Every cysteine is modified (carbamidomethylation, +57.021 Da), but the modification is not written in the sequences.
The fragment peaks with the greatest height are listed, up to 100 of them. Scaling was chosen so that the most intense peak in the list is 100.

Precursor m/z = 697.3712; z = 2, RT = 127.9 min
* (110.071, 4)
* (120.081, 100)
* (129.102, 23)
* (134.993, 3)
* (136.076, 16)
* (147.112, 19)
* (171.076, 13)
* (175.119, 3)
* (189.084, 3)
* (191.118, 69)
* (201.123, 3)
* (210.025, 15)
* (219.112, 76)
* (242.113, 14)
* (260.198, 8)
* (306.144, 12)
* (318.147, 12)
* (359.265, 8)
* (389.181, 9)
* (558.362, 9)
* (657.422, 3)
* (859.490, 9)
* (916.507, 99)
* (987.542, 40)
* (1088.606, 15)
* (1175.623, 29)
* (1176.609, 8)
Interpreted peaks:
- y1, 147.112
- y2, 260.198
- y3, 359.265
- y5, 558.362
- y6, 657.422
- y8, 859.490
- y9, 916.507
- y10, 987.542
- y11, 1088.606
- y12, 1175.623
- b2, 219.112
- b3, 306.144
- y1-H2O, 129.102
- b4-H2O, 389.181
- a2, 191.118
- imm. F, 120.081
Sequence: FASTAGSDVAQVLK - confident, 99%
Modifications: none
Error: +2.1 ppm
Share of listed intensity explained: 85%
Bond coverage: 10 of 13
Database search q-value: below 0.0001
Protein match: Uncharacterized protein (PP_5658, A0A140FWK7)
Organism: Pseudomonas putida
Measured neutral mass: 1392.728 Da
Stretches of unproven order: F1-A2, S7-D8, A10-Q11

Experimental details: Taxonomy: Pseudomonas putida KT2440. The sample: strain: PaW85 (KT2440 isogenic); material: whole cells; genotype: truA deletion; medium: M9 glucose + casamino acids; time: mid-log phase. Cleavage enzyme: trypsin. The peptides were measured on LTQ Orbitrap XL.